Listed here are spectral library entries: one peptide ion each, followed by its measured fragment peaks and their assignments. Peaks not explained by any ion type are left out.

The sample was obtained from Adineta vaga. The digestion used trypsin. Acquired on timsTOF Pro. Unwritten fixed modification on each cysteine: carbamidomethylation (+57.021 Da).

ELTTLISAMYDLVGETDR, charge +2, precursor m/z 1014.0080
215.141 [6] "a2";
316.187 [6] "a3";
326.171 [9] "b3-H2O";
344.182 [7] "b3";
391.196 [27] "y3";
427.221 [47] "b4-H2O";
429.273 [12] "int. LTTL";
445.231 [26] "b4";
520.236 [16] "y4";
530.320 [43] "a5";
540.304 [93] "b5-H2O";
558.314 [92] "b5";
577.258 [100] "y5";
643.403 [14] "a6";
653.387 [52] "b6-H2O";
671.398 [80] "b6";
676.328 [40] "y6";
740.420 [26] "b7-H2O";
758.430 [25] "b7";
789.410 [34] "y7";
811.458 [45] "b8-H2O";
829.467 [27] "b8";
892.942 [7] "y16++";
904.436 [56] "y8";
942.496 [12] "b9-H2O";
960.506 [26] "b9";
1004.995 [10] "precursor-H2O++";
1005.499 [14] "precursor-NH3++";
1067.500 [73] "y9";
1123.565 [6] "b10";
1198.537 [59] "y10";
1238.595 [7] "b11";
1269.577 [44] "y11";
1356.607 [93] "y12";
1469.691 [38] "y13"
Estimated confidence: confident

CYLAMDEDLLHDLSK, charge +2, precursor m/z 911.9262
296.107 [96] "a2";
324.102 [100] "b2";
347.229 [6] "y3";
348.194 [9] "int. YLA";
437.187 [97] "b3";
462.258 [39] "y4";
480.225 [16] "a4";
508.223 [78] "b4";
599.318 [60] "y5";
639.267 [15] "b5";
658.314 [7] "y11++";
712.402 [35] "y6";
738.805 [6] "b12++";
750.376 [40] "y13++";
754.296 [24] "b6";
825.481 [26] "y7";
902.919 [17] "precursor-H2O++";
903.418 [39] "precursor-NH3++";
940.511 [13] "y8";
1069.555 [20] "y9";
1111.446 [7] "b9";
1184.583 [30] "y10";
1315.618 [46] "y11";
1386.658 [27] "y12"
Estimated confidence: confident

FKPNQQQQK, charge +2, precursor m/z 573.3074
276.172 [7] "b2";
340.161 [2] "int. PNQ";
356.202 [2] "b3-NH3";
386.203 [3] "y3-NH3";
403.229 [2] "y3";
427.213 [9] "y7-NH3++";
427.224 [2] "b7-H2O++";
435.729 [29] "y7++";
468.219 [16] "int. PNQQ";
499.776 [7] "y8++";
513.245 [3] "int. QQQQ";
514.263 [5] "y4-NH3";
531.293 [4] "y4";
564.793 [4] "precursor-NH3++";
596.281 [11] "int. PNQQQ";
642.321 [3] "y5-NH3";
659.345 [9] "y5";
773.390 [12] "y6";
853.421 [16] "b7-H2O";
870.445 [100] "y7";
999.508 [3] "b8"
Estimated confidence: confident

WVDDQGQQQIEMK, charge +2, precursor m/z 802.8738
258.161 [81] "a2";
278.153 [20] "y2";
286.154 [25] "b2";
359.121 [10] "int. DDQ";
389.187 [20] "y3-H2O";
401.182 [15] "b3";
407.196 [50] "y3";
516.211 [37] "b4";
520.281 [40] "y4";
627.243 [18] "b5-NH3";
644.270 [36] "b5";
648.340 [42] "y5";
660.297 [10] "y11++";
684.264 [10] "b6-NH3";
701.296 [11] "b6";
709.837 [7] "y12++";
759.378 [9] "y6-NH3";
776.397 [42] "y6";
793.864 [11] "precursor-H2O++";
794.365 [43] "precursor-NH3++";
794.862 [50] "precursor-NH3++ isotope";
812.325 [10] "b7-NH3";
829.349 [18] "b7";
904.459 [24] "y7";
940.389 [6] "b8-NH3";
944.457 [8] "y8-NH3";
957.406 [15] "b8";
961.475 [100] "y8";
1072.503 [16] "y9-NH3";
1085.463 [9] "b9";
1089.536 [29] "y9";
1198.546 [12] "b10";
1204.560 [23] "y10";
1319.586 [74] "y11";
1327.598 [8] "b11";
1418.657 [12] "y12"
Estimated confidence: confident